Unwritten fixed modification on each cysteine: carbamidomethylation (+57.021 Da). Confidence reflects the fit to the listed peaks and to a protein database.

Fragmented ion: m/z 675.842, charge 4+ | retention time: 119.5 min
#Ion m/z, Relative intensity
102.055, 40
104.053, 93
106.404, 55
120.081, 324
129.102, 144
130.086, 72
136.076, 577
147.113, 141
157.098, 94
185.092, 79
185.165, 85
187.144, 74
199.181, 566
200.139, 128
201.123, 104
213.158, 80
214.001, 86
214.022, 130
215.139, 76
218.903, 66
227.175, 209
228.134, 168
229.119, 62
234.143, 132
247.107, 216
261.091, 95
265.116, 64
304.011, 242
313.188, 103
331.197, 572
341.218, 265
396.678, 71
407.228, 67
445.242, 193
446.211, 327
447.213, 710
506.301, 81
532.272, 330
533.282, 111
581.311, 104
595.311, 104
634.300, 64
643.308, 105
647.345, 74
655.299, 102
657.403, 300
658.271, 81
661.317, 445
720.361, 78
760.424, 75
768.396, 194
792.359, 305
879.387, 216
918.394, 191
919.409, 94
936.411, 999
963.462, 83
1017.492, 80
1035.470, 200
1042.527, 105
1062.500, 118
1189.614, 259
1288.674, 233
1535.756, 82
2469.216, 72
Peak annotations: 102.055 [immonium E], 104.053 [immonium M], 120.081 [immonium F], 129.102 [y1-H2O], 130.086 [y1-NH3], 136.076 [immonium Y], 147.113 [y1], 157.098 [y3-H2O²⁺], 185.092 [internal PS], 185.165 [internal LV-CO], 187.144 [internal TL-CO], 199.181 [a2], 200.139 [internal LN-CO], 201.123 [internal LD-CO], 213.158 [internal LV], 215.139 [internal TL], 227.175 [b2], 228.134 [internal LN], 229.119 [internal LD], 234.143 [y2], 247.107 [internal YT-H2O], 261.091 [internal ME], 265.116 [internal YT], 313.188 [y3-H2O], 331.197 [y3], 341.218 [b3], 396.678 [y7²⁺], 445.242 [y4], 532.272 [y5], 595.311 [b10²⁺], 643.308 [y6-H2O], 661.317 [y6], 768.396 [b13-NH3²⁺], 792.359 [y7], 879.387 [y8], 918.394 [y9-H2O], 936.411 [y9], 1035.470 [y10], 1042.527 [b9], 1189.614 [b10], 1288.674 [b11], 1535.756 [b13-NH3]
Matches: {"ILNLDTDKEFVYTLVGSMESNPSK": "secure, 99%"}
Bond coverage: 15 of 23 | Species: Helicobacter cinaedi | Order taken from the database: L4-E9, Y12-L14

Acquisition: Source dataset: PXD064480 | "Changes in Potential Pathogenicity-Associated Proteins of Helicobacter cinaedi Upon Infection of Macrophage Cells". The specimen is from Helicobacter cinaedi CCUG 18818 = ATCC BAA-847. The sample: strain: ATCC BAA-847. Enzyme used for proteolysis: trypsin. Instrument = Q Exactive HF.